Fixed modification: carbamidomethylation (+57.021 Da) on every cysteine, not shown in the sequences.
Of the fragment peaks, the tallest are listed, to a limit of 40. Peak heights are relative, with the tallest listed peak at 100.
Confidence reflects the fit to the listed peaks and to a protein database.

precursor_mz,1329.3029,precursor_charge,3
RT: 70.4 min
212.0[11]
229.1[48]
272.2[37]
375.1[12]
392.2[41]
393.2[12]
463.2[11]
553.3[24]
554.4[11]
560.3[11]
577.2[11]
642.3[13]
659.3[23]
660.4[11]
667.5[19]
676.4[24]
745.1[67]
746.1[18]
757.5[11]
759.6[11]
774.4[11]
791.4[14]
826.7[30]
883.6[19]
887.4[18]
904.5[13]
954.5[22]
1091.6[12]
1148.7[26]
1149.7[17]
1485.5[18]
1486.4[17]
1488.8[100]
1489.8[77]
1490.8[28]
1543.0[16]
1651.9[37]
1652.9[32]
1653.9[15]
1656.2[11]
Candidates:
#1 NNYANVDIIMQTAVQNSCNAIYPGWGHASENPALPR (strong, 90%)
Modifications: only the fixed ones | Formula: C172H261N51O55S2 | Precursor error: +5.8 ppm | Source protein: Acetyl-CoA carboxylase, putative (Tb08.10K10.720, Q57YR7) | Residues: 97-132 | Species: Trypanosoma brucei
Fragment annotation: 272.2 is y2+ | 553.3 is y5+ | 667.5 is y6+ | 883.6 is y8+ | 954.5 is y9+ | 1091.6 is y10+ | 1148.7 is y11+ | 1488.8 is y14+ | 745.1 is y14++ | 1651.9 is y15+ | 826.7 is y15++ | 1485.5 is y27++ | 1656.2 is y30++ | 229.1 is b2+ | 392.2 is b3+ | 463.2 is b4+ | 577.2 is b5+ | 676.4 is b6+ | 791.4 is b7+ | 904.5 is b8+ | 375.1 is b3-NH3+ | 560.3 is b5-NH3+ | 659.3 is b6-NH3+ | 774.4 is b7-NH3+ | 887.4 is b8-NH3+ | 393.2 is b3+ 13C | 554.4 is y5+ 13C | 660.4 is b6-NH3+ 13C | 1149.7 is y11+ 13C | 1489.8 is y14+ 13C | 1652.9 is y15+ 13C

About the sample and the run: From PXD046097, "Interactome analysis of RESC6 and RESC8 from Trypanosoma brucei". Sample species: Trypanosoma brucei. The sample: strain: procyclic form 29-13; material: mitochondrial extract; extract: streptavidin pulldown of biotinylated proteins; genotype: parental (no TurboID). Digestion: trypsin. Peptides were fragmented with HCD and the spectra were recorded on Orbitrap Fusion Lumos. Fragments were measured at unit resolution, so match them within 0.5 m/z.